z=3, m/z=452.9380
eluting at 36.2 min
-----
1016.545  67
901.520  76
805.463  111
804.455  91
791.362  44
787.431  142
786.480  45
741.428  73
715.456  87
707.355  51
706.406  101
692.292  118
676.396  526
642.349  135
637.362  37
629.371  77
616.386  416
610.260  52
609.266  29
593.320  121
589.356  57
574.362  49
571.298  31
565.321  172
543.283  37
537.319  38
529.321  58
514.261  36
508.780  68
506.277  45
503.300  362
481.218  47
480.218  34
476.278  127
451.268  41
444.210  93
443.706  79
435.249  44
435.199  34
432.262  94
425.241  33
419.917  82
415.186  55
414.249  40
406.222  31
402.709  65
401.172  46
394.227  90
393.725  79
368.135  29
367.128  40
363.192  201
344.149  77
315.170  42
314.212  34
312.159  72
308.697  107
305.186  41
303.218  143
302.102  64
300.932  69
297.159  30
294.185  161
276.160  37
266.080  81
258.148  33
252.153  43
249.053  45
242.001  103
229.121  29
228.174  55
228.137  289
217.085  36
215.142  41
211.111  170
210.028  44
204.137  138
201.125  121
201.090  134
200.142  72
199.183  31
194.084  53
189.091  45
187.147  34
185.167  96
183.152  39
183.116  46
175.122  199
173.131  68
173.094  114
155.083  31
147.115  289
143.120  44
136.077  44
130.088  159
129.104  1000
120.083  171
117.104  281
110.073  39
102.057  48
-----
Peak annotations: y(1) +R = 175.122 | y(2) +K = 303.218 | y(3) +E = 432.262 | y(4) +A = 503.300 | y(4)++ = 252.153 | y(5) +L = 616.386 | y(5)++ = 308.697 | y(6) +V = 715.456 | y(8) +DA = 901.520 | y(8)++ = 451.268 | y(9) +D = 1016.545 | y(9)++ = 508.780 | y(10)++ +I = 565.321 | y(11)++ +K = 629.371 | y(11)+++ = 419.917 | b(2) +VK = 228.174 | b(6) = 642.349 | b(7) +V = 741.428 | y(3)-H2O = 414.249 | DDA internal = 302.102 | IDD internal = 344.149 | DDAV internal = 401.172 | IDDA internal = 415.186 | E immonium = 102.057
Ranking:
- VKIDDAVLAEKR - 0.99
Mass error: +11.0 ppm | Neutral mass: 1355.792 Da

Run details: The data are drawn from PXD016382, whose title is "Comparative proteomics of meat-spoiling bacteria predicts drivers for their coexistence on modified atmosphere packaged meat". Sample conditions: material: bacterial cells; medium: meat simulation medium; time: exponential growth phase. Proteolysis: trypsin. Fragmentation by HCD; spectra measured on Q Exactive HF-X.